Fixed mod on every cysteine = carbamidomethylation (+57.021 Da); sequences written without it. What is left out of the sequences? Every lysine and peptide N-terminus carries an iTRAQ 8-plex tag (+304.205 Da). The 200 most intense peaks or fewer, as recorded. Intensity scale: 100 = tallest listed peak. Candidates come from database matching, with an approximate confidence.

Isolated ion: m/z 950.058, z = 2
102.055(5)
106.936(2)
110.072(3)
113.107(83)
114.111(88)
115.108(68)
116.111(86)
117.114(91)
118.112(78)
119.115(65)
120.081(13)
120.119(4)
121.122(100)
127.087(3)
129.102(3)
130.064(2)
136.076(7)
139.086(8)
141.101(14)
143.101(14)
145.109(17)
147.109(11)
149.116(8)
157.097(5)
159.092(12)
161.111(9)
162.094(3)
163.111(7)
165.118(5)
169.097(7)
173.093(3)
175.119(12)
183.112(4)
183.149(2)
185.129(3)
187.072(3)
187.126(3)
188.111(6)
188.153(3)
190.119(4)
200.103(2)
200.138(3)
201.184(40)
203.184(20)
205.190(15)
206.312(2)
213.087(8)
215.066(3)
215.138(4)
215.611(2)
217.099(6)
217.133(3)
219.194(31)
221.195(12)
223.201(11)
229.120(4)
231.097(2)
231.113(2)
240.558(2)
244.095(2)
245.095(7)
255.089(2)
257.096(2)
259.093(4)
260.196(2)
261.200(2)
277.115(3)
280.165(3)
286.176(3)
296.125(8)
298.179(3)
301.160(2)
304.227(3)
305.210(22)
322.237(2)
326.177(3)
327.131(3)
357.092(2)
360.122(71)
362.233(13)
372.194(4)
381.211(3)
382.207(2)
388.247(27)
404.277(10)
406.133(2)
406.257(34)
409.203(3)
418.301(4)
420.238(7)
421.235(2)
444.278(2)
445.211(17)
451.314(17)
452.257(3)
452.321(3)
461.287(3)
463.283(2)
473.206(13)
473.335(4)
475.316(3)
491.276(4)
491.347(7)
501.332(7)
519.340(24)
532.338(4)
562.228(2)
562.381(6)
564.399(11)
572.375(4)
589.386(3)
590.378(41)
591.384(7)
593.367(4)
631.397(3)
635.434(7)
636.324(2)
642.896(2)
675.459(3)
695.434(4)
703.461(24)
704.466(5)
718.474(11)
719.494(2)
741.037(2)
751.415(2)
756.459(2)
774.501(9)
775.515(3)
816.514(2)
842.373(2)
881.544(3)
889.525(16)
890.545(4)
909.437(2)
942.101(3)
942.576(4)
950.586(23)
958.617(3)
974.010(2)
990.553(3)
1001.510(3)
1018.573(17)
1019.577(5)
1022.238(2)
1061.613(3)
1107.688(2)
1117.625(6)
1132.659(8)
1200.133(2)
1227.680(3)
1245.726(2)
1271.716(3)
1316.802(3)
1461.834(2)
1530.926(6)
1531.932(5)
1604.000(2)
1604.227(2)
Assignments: 102.055 imm(E), 113.107 tag reporter, 114.111 tag reporter, 115.108 tag reporter, 116.111 tag reporter, 117.114 tag reporter, 118.112 tag reporter, 119.115 tag reporter, 120.119 tag reporter, 121.122 tag reporter, 305.210 whole tag, 406.257 b1, 491.347 a2, 501.332 b2-H2O, 519.340 b2, 562.381 a3, 564.399 y2, 572.375 b3-H2O, 590.378 b3, 591.384 b3 M+1, 635.434 y3, 703.461 b4, 704.466 b4 M+1, 718.474 y4-CH4SO, 774.501 b5, 881.544 y5, 889.525 b6, 1018.573 b7, 1019.577 b7 M+1, 1061.613 y7-CH4SO, 1117.625 b8, 1245.726 y9-CH4SO
Putative peptide: TIAIADEVM[Oxidation]AKL
Probability: 99%
Elemental formula: C70[13C]14H147N19[15N]2O25S
Share of listed intensity explained: 55%
Bond coverage: 10 of 11
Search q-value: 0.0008
Source protein: glutamate-1-semialdehyde 2,1-aminomutase (PTTT1_LOCUS9835, A0A8J9S1V9)
Position in protein: 401-412
Species: Phaeodactylum tricornutum
Measured neutral mass: 1898.101 Da

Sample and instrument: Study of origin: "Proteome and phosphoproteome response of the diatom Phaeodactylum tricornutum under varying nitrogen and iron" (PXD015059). The analysed material came from Phaeodactylum tricornutum. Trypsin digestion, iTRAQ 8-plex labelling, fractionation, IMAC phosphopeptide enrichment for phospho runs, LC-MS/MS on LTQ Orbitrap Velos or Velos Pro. Experimental condition: material: cells. The protein sample was treated with trypsin for digestion. Recorded on LTQ Orbitrap Velos.